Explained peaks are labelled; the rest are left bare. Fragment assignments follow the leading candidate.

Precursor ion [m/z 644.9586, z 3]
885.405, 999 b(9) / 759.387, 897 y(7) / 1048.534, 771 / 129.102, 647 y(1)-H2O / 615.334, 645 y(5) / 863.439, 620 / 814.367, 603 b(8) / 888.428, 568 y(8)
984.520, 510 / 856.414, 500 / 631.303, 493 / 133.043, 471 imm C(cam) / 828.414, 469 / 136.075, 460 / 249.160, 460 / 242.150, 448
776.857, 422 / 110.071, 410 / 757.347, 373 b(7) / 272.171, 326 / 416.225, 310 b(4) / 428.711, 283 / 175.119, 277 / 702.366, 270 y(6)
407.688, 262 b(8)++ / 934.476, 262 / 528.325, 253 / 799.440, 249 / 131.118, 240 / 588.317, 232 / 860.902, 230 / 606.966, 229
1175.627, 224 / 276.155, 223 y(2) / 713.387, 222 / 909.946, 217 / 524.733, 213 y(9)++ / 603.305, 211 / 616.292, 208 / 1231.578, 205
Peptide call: TRGTPEDGAC(+57.02)EGSPLEEK (0.99)
Modified residues: carbamidomethylation on C10
Elemental formula: C77H125N23O33S
Monoisotopic mass: 1931.8531 Da
Matched intensity: 41%
Protein's organism: Homo sapiens

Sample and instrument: organism=Homo sapiens. The sample: material: right atrium biopsy; clinical group: mitral valve regurgitation; fraction: 5. The enzyme used for digestion was trypsin. Instrument: Q Exactive, HCD.